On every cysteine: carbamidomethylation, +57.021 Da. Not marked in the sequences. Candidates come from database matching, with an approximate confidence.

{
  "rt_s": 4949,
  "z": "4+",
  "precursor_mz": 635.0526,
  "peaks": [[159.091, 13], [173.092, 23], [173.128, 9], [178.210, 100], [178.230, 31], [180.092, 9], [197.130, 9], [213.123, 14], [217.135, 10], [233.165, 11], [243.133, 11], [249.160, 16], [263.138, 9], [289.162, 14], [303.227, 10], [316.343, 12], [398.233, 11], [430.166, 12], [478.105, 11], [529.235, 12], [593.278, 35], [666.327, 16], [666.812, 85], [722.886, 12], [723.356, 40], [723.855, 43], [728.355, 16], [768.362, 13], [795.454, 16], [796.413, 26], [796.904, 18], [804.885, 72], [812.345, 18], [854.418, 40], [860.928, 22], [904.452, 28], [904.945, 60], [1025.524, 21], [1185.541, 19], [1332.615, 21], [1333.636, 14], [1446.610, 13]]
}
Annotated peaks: 159.091 [imm W]; 173.092 [a2]; 263.138 [internal VY]; 398.233 [y5++]; 593.278 [y8++]; 666.812 [y9++]; 723.356 [y10++]; 723.855 [y10++ isotope]; 795.454 [y5]; 804.885 [y11++]; 854.418 [y12++]; 904.945 [y13++]; 1025.524 [y7]; 1185.541 [y8]; 1332.615 [y9]
First choice: AEWDQVTVYLFCDDHK[+114.0429]LQR
Confidence in the match: 90%
Formula: C112H165N31O35S
Calculated mass: 2536.1805 Da
Error: +0.3 ppm
Backbone bonds with an ion: 8 of 18
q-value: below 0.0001
Protein match: Ribosomal biogenesis protein LAS1L (LAS1L, Q9Y4W2)
Location: 49-67
Neutral mass: 2536.181 Da

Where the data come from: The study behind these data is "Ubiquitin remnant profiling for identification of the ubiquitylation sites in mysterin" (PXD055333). Taxon: Homo sapiens. Conditions of this sample: strain: HEK293T; material: cells; genotype: mysterin RING finger mutant (H4014N) overexpression; extract: K-ε-GG ubiquitin remnant peptide enrichment. Protease for the digest: trypsin. Which instrument and fragmentation? Orbitrap Fusion Lumos and HCD.